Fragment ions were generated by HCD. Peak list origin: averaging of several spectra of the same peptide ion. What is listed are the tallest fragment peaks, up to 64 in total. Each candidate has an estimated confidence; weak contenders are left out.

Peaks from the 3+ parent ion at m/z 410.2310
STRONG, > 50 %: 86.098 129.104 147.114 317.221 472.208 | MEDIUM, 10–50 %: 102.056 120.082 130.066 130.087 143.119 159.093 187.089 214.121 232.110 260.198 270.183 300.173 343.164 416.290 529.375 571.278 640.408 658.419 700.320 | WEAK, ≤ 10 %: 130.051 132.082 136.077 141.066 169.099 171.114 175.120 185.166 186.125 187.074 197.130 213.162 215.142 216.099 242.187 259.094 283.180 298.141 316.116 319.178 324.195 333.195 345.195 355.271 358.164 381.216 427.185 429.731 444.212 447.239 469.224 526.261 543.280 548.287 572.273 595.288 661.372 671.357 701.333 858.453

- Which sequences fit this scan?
  * (+57.02)-VGEEVEIVGIK [99%]

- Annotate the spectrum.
  y1 (147.11); y2 (260.20); y3 (317.22); y4 (416.29); y5 (529.38); y6 (658.42); b2 (214.12); b3 (343.16); b4 (472.21); b5 (571.28); b6 (700.32); y1-17 (130.09); y2-18 (242.19); y6-18 (640.41); a1 (129.10); a2 (186.13); a4 (444.21); a5 (543.28); internal GI-28 (143.12); internal GI (171.11); internal IV-28 (185.17); internal GE (187.07); internal IV (213.16); internal EE (259.09); internal IVG (270.18); internal GEE (316.12); internal EEV (358.16); immonium L/I (86.10); immonium E (102.06); b5 13C (572.27); b6 13C (701.33)

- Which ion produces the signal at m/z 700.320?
  m/z 700.320 is due to b6, that is, the first 6 residues (VGEEVE), charge 1+.

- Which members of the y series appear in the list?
  y1, y2, y3, y4, y5 and y6.